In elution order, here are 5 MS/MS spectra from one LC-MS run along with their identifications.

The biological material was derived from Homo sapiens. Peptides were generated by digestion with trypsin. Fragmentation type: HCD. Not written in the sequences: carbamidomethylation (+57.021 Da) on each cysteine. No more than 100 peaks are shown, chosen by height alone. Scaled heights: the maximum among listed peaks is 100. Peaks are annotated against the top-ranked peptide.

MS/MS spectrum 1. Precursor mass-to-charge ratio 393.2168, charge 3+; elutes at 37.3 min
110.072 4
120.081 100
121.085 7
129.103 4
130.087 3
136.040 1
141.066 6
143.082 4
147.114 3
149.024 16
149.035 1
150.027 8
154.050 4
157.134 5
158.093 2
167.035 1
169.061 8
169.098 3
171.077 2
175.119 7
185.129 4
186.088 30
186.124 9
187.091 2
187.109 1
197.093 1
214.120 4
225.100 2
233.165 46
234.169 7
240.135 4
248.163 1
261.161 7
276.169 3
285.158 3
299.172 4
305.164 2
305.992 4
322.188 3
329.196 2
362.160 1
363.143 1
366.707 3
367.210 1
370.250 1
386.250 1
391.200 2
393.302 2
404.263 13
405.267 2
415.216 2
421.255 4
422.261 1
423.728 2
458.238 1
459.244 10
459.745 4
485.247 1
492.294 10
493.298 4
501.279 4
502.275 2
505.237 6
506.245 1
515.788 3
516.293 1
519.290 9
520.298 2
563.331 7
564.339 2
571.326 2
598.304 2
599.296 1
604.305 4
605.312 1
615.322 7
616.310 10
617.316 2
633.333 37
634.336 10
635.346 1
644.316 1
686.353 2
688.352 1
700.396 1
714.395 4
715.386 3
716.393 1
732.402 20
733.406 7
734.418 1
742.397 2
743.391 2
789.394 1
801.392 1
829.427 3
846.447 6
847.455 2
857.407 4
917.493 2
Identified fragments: 147.11 -> y(1); 248.16 -> y(2); 404.26 -> y(3); 519.29 -> y(4); 633.33 -> y(5); 732.40 -> y(6); 366.71 -> y(6)++; 846.45 -> y(7); 423.73 -> y(7)++; 917.49 -> y(8); 459.24 -> y(8)++; 515.79 -> y(9)++; 261.16 -> b(2); 129.10 -> y(1)-H2O; 130.09 -> y(1)-NH3; 386.25 -> y(3)-H2O; 501.28 -> y(4)-H2O; 615.32 -> y(5)-H2O; 616.31 -> y(5)-NH3; 714.40 -> y(6)-H2O; 829.43 -> y(7)-NH3; 415.22 -> y(7)-NH3++; 233.17 -> a(2); 157.13 -> int. LA-CO; 158.09 -> int. AN-CO; 185.13 -> int. LA; 186.09 -> int. AN; 186.12 -> int. NV-CO; 214.12 -> int. NV; 285.16 -> int. ANV; 299.17 -> int. LAN; 485.25 -> int. VNDR; 120.08 -> F immonium; 121.09 -> F immonium isotope; 187.09 -> int. AN isotope; 234.17 -> a(2) isotope; 367.21 -> y(6)++ isotope; 405.27 -> y(3) isotope; 459.75 -> y(8)++ isotope; 516.29 -> y(9)++ isotope; 520.30 -> y(4) isotope; 617.32 -> y(5)-NH3 isotope; 634.34 -> y(5) isotope; 733.41 -> y(6) isotope; 847.46 -> y(7) isotope
Likeliest peptide: FLANVNDRTK
Confidence: 99%

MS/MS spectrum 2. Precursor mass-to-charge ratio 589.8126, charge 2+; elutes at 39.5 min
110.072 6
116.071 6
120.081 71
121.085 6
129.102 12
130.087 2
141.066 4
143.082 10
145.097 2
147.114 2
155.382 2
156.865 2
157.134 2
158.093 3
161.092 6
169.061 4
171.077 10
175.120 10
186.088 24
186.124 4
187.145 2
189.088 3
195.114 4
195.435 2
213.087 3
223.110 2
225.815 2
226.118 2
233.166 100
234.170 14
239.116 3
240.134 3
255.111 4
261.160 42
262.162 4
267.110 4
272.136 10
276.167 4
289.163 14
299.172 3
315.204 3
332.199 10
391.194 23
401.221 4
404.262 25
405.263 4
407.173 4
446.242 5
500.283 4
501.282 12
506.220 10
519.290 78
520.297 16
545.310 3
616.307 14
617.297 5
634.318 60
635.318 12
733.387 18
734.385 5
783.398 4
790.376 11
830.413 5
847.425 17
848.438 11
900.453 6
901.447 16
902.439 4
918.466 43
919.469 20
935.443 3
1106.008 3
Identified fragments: 147.11 -> y(1); 404.26 -> y(3); 519.29 -> y(4); 634.32 -> y(5); 733.39 -> y(6); 847.43 -> y(7); 918.47 -> y(8); 261.16 -> b(2); 332.20 -> b(3); 446.24 -> b(4); 545.31 -> b(5); 129.10 -> y(1)-H2O; 130.09 -> y(1)-NH3; 501.28 -> y(4)-H2O; 616.31 -> y(5)-H2O; 617.30 -> y(5)-NH3; 900.45 -> y(8)-H2O; 901.45 -> y(8)-NH3; 233.17 -> a(2); 158.09 -> int. AN-CO; 186.09 -> int. AN; 272.14 -> int. DR; 299.17 -> int. LAN; 120.08 -> F immonium; 121.09 -> F immonium isotope; 234.17 -> a(2) isotope; 262.16 -> b(2) isotope; 405.26 -> y(3) isotope; 520.30 -> y(4) isotope; 635.32 -> y(5) isotope; 734.39 -> y(6) isotope; 919.47 -> y(8) isotope
Likeliest peptide: FLANVN[Deamidated]DRTK
Confidence: 99%

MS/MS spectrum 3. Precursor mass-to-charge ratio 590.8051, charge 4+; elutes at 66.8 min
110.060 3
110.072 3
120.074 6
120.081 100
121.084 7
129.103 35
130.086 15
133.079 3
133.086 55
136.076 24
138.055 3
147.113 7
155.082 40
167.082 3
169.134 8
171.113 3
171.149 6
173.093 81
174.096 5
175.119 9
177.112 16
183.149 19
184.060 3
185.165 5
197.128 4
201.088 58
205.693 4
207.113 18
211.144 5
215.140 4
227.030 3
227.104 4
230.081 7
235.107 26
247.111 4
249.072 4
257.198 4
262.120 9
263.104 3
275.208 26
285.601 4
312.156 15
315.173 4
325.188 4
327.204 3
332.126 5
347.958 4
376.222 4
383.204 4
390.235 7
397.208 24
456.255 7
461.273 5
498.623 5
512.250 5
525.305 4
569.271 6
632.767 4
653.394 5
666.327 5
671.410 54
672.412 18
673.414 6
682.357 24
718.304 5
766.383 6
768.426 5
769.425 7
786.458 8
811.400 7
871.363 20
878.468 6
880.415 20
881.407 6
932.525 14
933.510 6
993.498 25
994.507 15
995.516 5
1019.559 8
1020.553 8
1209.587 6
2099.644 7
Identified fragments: 147.11 -> y(1); 275.21 -> y(2); 390.24 -> y(3); 461.27 -> y(4); 671.41 -> y(6); 932.53 -> y(8); 1019.56 -> y(9); 201.09 -> b(2); 129.10 -> y(1)-H2O; 130.09 -> y(1)-NH3; 257.20 -> y(2)-H2O; 653.39 -> y(6)-H2O; 327.20 -> y(6)-H2O++; 768.43 -> y(7)-NH3; 682.36 -> y(12)-NH3++; 173.09 -> a(2); 169.13 -> int. PV-CO; 171.11 -> int. LG; 183.15 -> int. PL-CO; 197.13 -> int. PV; 207.11 -> int. FS-CO; 211.14 -> int. PL; 227.10 -> int. PE; 235.11 -> int. FS; 262.12 -> int. FN; 263.10 -> int. DF; 312.16 -> int. PVD; 325.19 -> int. NPL; 383.20 -> int. ERP; 397.21 -> int. PLAD; 456.26 -> int. LGER; 512.25 -> int. ERPE; 525.31 -> int. PLADK; 120.08 -> F immonium; 121.08 -> F immonium isotope; 174.10 -> a(2) isotope; 672.41 -> y(6) isotope; 673.41 -> y(6) 2nd isotope; 769.43 -> y(7)-NH3 isotope; 1020.55 -> y(9) isotope
Likeliest peptide: AELGERPEPVDFSFNPLADKK isolated at M+1
Confidence: 90%

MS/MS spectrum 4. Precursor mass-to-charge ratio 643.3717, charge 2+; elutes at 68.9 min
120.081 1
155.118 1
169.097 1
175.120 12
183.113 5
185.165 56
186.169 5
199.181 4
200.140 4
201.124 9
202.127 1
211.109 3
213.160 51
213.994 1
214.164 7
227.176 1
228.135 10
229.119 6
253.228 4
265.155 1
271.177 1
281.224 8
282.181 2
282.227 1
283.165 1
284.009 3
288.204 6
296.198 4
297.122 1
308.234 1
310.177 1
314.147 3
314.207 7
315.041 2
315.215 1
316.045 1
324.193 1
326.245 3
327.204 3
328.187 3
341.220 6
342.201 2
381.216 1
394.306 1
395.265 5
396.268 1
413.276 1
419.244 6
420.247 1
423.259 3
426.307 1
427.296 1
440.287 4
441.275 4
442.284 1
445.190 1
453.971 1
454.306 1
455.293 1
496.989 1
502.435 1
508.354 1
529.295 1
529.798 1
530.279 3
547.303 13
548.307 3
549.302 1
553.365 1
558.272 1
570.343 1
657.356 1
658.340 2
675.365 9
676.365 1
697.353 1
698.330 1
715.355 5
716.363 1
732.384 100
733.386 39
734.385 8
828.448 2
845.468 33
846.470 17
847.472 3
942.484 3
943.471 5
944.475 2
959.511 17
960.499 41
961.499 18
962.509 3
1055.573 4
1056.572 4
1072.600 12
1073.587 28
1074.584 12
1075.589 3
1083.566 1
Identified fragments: 175.12 -> y(1); 288.20 -> y(2); 419.24 -> y(3); 547.30 -> y(4); 675.37 -> y(5); 732.38 -> y(6); 845.47 -> y(7); 960.50 -> y(8); 1073.59 -> y(9); 213.16 -> b(2); 326.25 -> b(3); 441.28 -> b(4); 271.18 -> y(2)-NH3; 529.30 -> y(4)-H2O; 530.28 -> y(4)-NH3; 658.34 -> y(5)-NH3; 715.36 -> y(6)-NH3; 828.45 -> y(7)-NH3; 943.47 -> y(8)-NH3; 308.23 -> b(3)-H2O; 423.26 -> b(4)-H2O; 185.17 -> a(2); 413.28 -> a(4); 199.18 -> int. LL-CO; 201.12 -> int. LN[Deamidated]-CO; 227.18 -> int. LL; 229.12 -> int. LN[Deamidated]; 314.15 -> int. GQQ; 342.20 -> int. LLN[Deamidated]; 445.19 -> int. GQQM; 186.17 -> a(2) isotope; 202.13 -> int. LN[Deamidated]-CO isotope; 214.16 -> b(2) isotope; 420.25 -> y(3) isotope; 548.31 -> y(4) isotope; 676.37 -> y(5) isotope; 716.36 -> y(6)-NH3 isotope; 733.39 -> y(6) isotope; 734.39 -> y(6) 2nd isotope; 846.47 -> y(7) isotope; 847.47 -> y(7) 2nd isotope; 944.48 -> y(8)-NH3 isotope; 961.50 -> y(8) isotope; 962.51 -> y(8) 2nd isotope; 1074.58 -> y(9) isotope; 1075.59 -> y(9) 2nd isotope
Likeliest peptide: VLLN[Deamidated]IGQQMLR
Confidence: 99%

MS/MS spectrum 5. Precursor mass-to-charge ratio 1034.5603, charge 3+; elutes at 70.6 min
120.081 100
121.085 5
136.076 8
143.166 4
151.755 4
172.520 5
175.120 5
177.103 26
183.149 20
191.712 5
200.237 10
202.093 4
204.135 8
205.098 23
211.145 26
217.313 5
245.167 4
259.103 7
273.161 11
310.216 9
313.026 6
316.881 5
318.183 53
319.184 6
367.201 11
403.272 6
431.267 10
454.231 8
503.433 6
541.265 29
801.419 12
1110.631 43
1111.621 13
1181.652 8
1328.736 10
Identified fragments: 204.14 -> y(2); 367.20 -> y(3); 454.23 -> y(4); 541.27 -> y(5); 801.42 -> y(7); 1110.63 -> y(10); 1181.65 -> y(11); 1328.74 -> y(12); 205.10 -> b(2); 318.18 -> b(3); 431.27 -> b(4); 177.10 -> a(2); 403.27 -> a(4); 183.15 -> int. PL-CO; 211.15 -> int. PL; 259.10 -> int. SGN; 310.22 -> int. PLV; 120.08 -> F immonium; 136.08 -> Y immonium; 121.09 -> F immonium isotope; 319.18 -> b(3) isotope
Likeliest peptide: GFLLYLSGNVIMFFGLFAPLVFLSSYGK isolated at M+1
Confidence: 90%